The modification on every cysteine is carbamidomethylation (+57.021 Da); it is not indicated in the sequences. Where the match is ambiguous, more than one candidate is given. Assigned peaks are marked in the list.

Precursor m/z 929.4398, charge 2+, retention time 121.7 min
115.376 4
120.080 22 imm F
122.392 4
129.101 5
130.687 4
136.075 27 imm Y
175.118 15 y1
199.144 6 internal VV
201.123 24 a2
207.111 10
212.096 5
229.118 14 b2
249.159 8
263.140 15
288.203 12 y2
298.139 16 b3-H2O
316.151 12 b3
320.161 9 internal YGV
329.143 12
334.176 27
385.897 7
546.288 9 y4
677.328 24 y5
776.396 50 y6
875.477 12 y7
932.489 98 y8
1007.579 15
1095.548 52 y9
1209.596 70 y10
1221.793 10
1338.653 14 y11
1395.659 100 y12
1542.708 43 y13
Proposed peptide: DLSFGENYGVVMEELR
Probability correct: 0.99
Not ruled out: none
Mods: none
Chemical formula: C81H124N20O28S
Calculated mass: 1856.8615 Da
Matched intensity: 83%
Taxon: Staphylococcus aureus
Order taken from the database: D1-L2

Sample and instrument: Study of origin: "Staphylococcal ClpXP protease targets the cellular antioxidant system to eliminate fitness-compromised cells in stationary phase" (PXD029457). The sample was sourced from Staphylococcus aureus. Protein cleavage by trypsin. The data come from Orbitrap Fusion Lumos.